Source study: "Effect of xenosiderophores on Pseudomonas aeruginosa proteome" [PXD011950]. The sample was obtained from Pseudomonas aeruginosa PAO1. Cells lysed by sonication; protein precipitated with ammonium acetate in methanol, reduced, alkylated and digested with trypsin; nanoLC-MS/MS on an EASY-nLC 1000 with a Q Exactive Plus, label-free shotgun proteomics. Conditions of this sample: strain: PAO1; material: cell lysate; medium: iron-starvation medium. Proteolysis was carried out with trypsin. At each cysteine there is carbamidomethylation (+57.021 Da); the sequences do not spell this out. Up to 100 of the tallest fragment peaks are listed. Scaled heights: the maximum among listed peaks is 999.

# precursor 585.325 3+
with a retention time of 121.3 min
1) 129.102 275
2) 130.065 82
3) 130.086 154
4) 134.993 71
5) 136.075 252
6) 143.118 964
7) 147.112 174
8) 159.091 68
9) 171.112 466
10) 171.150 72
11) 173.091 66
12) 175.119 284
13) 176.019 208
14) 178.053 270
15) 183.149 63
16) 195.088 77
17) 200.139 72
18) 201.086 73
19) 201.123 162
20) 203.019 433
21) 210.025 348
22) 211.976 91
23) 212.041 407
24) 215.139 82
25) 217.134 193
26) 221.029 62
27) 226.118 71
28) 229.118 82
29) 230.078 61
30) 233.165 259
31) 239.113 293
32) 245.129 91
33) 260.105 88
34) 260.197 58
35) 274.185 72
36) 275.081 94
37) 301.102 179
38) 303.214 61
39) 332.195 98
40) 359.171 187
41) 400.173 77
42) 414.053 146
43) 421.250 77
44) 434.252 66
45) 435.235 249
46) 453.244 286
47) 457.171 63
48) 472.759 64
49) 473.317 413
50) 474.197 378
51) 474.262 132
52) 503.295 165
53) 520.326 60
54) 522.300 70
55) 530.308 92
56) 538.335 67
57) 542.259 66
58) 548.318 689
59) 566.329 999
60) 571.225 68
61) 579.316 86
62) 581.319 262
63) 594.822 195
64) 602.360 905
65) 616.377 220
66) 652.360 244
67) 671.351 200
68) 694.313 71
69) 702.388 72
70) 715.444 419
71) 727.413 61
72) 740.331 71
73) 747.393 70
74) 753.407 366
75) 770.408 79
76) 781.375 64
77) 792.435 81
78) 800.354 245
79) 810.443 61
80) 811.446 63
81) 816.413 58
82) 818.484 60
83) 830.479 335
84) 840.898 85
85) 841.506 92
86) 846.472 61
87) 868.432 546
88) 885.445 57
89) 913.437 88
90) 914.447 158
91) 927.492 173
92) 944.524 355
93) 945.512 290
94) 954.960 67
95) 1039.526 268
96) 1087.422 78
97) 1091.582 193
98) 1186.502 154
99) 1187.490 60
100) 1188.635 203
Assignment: HTLTLPFNDIEAVRK
Confidence: confident
Other contenders: none found
Theoretical neutral mass: 1752.9523 Da | Share of listed intensity explained: 42% | Bonds covered: 11 of 14 | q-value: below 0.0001 | Source protein: Glutamate-1-semialdehyde 2,1-aminomutase (hemL, P48247) | Protein positions: 175-189 | Taxon: Pseudomonas aeruginosa | Precursor neutral mass: 1752.953 Da | Order not shown by the fragments: H1-T2, L3-T4, A12-V13
Identified fragments: 129.102 y1-H2O, 130.086 y1-NH3, 147.112 y1, 239.113 b2, 303.214 y2, 332.195 b6(2+), 359.171 PFN internal, 435.235 b4-H2O, 453.244 b4, 472.759 y8(2+), 473.317 y4, 474.197 PFND internal, 538.335 a5, 548.318 b5-H2O, 566.329 b5, 579.316 parent-H2O(3+), 594.822 y10(2+), 602.360 y5, 715.444 y6, 792.435 b7-H2O, 810.443 b7, 811.446 b7 isotope, 830.479 y7, 927.492 y8-NH3, 944.524 y8, 1039.526 b9, 1091.582 y9, 1188.635 y10
Probable co-eluting peptide: AVVCNIGHFDNEIDTAFMRK (4+), giving 171.112 b2, 434.252 y3, 581.319 y4, 652.360 y5, 753.407 y6, 868.432 y7